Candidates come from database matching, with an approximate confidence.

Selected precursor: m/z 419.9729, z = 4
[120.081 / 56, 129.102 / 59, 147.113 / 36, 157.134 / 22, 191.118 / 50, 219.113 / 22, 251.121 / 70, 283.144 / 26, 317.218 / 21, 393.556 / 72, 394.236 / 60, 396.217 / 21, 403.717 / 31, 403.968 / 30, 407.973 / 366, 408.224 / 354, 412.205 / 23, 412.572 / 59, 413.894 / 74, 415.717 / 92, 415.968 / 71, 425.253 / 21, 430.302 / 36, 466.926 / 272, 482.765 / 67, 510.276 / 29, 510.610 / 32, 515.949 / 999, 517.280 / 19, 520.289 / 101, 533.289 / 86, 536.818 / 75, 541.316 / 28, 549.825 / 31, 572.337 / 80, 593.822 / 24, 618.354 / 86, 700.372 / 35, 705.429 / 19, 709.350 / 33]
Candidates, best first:
1) MFYHQKHFQLGLK (firm, 99%)
Modified residues: none | Calculated mass: 1675.8657 Da | Precursor error: -1.9 ppm | Order not fixed by the main ion series: Q5-H7, F8-Q9
Fragment assignments: imm. F (120.08); y1-H2O (129.10); y1 (147.11); a2 (251.12); y3 (317.22); y10^3 (412.57); p-NH3^4 (415.72); p-NH3^4 iso1 (415.97); y4 (430.30); y11^3 (466.93); y12^3 (515.95); y9-NH3^2 (541.32); y9^2 (549.83); y10^2 (618.35); y6 (705.43); b11^2 (709.35)

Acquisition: Recorded for this sample: run type: standard. Note that fragmentation was by HCD. Origin: chemical peptide synthesis.